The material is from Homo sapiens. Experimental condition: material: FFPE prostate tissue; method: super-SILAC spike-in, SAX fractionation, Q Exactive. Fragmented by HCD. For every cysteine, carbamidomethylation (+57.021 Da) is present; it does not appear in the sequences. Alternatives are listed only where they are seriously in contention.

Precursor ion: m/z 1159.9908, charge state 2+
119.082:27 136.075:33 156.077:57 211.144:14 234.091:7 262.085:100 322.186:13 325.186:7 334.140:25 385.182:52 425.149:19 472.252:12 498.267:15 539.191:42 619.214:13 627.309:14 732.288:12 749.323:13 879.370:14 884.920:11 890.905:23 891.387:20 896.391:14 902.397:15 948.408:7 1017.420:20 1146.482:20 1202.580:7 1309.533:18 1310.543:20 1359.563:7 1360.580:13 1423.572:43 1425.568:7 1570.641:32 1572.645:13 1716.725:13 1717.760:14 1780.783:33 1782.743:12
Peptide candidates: {"TCYNPLFNYEDM[Oxidation]QEITQH": "confident, 99%"}
Mods: oxidation on M12
Elemental formula: C100H143N25O35S2
Calculated mass: 2317.9620 Da
Cleavages seen: 13 of 17
Protein: Protein NDRG1 (NDRG1, Q92597)
Protein's organism: Homo sapiens
Order not shown by the fragments: T1-C2, P5-L6, M12-Q13, T16-Q17
Peak identities: 136.075 Y immonium; 156.077 y(1); 211.144 PL internal; 234.091 a(2); 262.085 b(2); 325.186 NPL internal; 385.182 y(3); 425.149 b(3); 472.252 NPLF internal; 498.267 y(4); 539.191 b(4); 619.214 b(5)-17; 627.309 y(5); 749.323 b(6); 879.370 b(7)-17; 890.905 y(14)^2; 896.391 b(7); 902.397 y(7); 1017.420 y(8); 1146.482 y(9); 1309.533 y(10); 1310.543 y(10) isotope; 1423.572 y(11); 1570.641 y(12); 1780.783 y(14)